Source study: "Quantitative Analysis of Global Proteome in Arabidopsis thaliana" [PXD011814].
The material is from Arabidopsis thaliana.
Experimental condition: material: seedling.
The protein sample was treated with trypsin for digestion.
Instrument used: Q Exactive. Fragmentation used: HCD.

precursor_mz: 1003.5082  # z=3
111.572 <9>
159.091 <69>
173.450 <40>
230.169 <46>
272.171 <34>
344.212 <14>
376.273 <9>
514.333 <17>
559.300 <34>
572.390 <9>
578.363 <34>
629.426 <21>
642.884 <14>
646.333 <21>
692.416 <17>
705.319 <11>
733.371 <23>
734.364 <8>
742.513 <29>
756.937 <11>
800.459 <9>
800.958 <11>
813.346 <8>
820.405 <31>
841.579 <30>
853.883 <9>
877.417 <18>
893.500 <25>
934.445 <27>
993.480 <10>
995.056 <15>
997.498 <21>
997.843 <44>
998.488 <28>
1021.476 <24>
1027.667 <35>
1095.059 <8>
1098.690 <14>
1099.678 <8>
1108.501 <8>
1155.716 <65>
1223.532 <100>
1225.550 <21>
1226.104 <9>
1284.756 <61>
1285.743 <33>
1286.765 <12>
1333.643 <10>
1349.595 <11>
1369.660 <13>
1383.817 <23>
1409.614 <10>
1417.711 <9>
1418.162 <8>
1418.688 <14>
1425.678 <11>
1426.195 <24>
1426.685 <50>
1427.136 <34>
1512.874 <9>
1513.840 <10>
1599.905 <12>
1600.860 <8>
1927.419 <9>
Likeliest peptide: (+229.16)-NSQSSSGGSSDWSEVEGAWVLK(+229.16)PR (prob. 99%)
Elemental formula: C124[13C]8H204N34[15N]2O44
Monoisotopic mass: 3007.5041 Da
Mass error: -0.4 ppm
Bonds covered: 22 of 23
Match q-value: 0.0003
Protein: AT5g47860/MCA23_20 (MCA23.20, Q9FIJ5)
Position in protein: 78-101
Taxon: Arabidopsis thaliana
Residues whose order the peaks leave open: S2-Q3
Peaks accounted for:
111.572 <9> none
159.091 <69> immonium W
173.450 <40> none
230.169 <46> cleaved tag
272.171 <34> y2
344.212 <14> b1
376.273 <9> none
514.333 <17> y6++
559.300 <34> b3
572.390 <9> none
578.363 <34> y8++
629.426 <21> y3
642.884 <14> y9++
646.333 <21> b4
692.416 <17> y10++
705.319 <11> none
733.371 <23> b5
734.364 <8> none
742.513 <29> y4
756.937 <11> y11++
800.459 <9> y12++
800.958 <11> y12++ M+1
813.346 <8> none
820.405 <31> b6
841.579 <30> y5
853.883 <9> none
877.417 <18> b7
893.500 <25> y13++
934.445 <27> b8
993.480 <10> a9
995.056 <15> none
997.498 <21> precursor-H2O+++
997.843 <44> precursor-NH3+++
998.488 <28> none
1021.476 <24> b9
1027.667 <35> y6
1095.059 <8> y18++
1098.690 <14> y7
1099.678 <8> none
1108.501 <8> b10
1155.716 <65> y8
1223.532 <100> b11
1225.550 <21> none
1226.104 <9> none
1284.756 <61> y9
1285.743 <33> none
1286.765 <12> none
1333.643 <10> none
1349.595 <11> none
1369.660 <13> none
1383.817 <23> y10
1409.614 <10> b12
1417.711 <9> b23++
1418.162 <8> none
1418.688 <14> none
1425.678 <11> none
1426.195 <24> none
1426.685 <50> none
1427.136 <34> none
1512.874 <9> y11
1513.840 <10> none
1599.905 <12> y12
1600.860 <8> none
1927.419 <9> none